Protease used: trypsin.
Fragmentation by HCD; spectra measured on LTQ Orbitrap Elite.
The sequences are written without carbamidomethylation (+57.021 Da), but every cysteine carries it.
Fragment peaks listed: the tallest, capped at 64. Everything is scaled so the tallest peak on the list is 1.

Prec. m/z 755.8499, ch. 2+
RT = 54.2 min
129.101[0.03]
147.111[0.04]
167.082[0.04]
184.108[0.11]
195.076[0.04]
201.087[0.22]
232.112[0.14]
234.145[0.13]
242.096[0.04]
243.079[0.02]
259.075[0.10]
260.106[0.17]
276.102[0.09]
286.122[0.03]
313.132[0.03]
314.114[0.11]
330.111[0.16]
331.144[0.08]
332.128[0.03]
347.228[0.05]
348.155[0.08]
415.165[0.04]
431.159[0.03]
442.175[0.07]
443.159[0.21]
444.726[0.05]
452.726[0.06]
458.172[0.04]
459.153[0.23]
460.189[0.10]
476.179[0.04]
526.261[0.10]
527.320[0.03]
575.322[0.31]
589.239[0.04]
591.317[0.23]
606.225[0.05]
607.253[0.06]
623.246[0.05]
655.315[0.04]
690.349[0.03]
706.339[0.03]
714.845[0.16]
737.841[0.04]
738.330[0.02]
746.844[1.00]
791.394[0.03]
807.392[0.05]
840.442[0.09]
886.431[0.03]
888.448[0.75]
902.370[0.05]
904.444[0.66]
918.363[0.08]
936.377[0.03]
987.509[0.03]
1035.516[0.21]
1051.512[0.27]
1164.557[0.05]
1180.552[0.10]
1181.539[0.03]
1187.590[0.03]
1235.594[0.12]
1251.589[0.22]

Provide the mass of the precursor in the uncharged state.
Take the m/z, subtract 1.00728, multiply what remains by 2, and you get 1509.685 Da.

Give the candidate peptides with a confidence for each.
QMAEFPTDPM[+15.9949]LSK
Certainty: fairly high

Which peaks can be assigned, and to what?
746.844  parent-H2O++
904.444  y8
1051.512  y9
591.317  y5
1251.589  y11
201.087  int(AE)
443.159  b4-NH3
260.106  b2
232.112  a2
234.145  y2
314.114  b3-NH3
460.189  b4
526.261  y9++
1180.552  y10
840.442  y8-CH4SO
331.144  b3
348.155  int(AEF)
442.175  b4-H2O
452.726  y8++
607.253  b5
902.370  b8-H2O
347.228  y3
807.392  y7
589.239  b5-H2O
242.096  b2-H2O
147.111  y1
527.320  y5-CH4SO
1187.590  y11-CH4SO
987.509  y9-CH4SO
129.101  y1-H2O
886.431  y8-H2O
332.128  int(MAE)
706.339  y6
313.132  b3-H2O
243.079  b2-NH3

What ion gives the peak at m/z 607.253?
m/z 607.253: b5, the first 5 residues (QMAEF), charge 1+.

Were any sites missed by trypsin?
Missed cleavages: none.